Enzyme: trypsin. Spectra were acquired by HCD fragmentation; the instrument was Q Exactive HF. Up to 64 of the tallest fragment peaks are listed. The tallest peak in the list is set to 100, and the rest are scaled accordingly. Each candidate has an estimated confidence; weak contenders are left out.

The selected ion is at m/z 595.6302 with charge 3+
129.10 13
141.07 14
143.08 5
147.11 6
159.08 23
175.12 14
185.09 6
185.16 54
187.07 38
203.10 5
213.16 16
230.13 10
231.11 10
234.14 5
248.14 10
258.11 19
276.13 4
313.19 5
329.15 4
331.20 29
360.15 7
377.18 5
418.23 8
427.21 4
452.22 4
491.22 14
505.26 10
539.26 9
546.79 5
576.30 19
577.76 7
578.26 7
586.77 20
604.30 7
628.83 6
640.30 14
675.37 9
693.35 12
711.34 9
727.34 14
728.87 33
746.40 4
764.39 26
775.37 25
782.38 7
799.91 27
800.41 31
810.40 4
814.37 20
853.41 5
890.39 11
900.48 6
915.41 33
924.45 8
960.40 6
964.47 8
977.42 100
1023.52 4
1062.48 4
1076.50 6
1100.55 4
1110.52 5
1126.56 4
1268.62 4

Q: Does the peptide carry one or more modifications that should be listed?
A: None.

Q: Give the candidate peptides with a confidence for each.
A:
1. GEAAAERPGEAAVASSPSK - 99%

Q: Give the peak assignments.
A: 147.11 y1; 234.14 y2; 331.20 y3; 418.23 y4; 505.26 y5; 576.30 y6; 675.37 y7; 746.40 y8; 1100.55 y12; 628.83 y13(2+); 693.35 y14(2+); 728.87 y15(2+); 764.39 y16(2+); 799.91 y17(2+); 187.07 b2; 258.11 b3; 329.15 b4; 782.38 b8; 1110.52 b12; 129.10 y1-18; 313.19 y3-18; 800.41 y9-17; 159.08 a2

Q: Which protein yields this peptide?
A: Myristoylated alanine-rich C-kinase substrate (MARCKS, P29966), residues 12 to 30.

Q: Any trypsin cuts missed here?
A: Missed sites: 0.

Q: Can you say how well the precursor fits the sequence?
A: We calculate m/z 595.6306, so the error is -0.7 ppm.

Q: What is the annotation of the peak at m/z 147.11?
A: Peak at m/z 147.11, assigned y1: the last residue (K), charge 1+.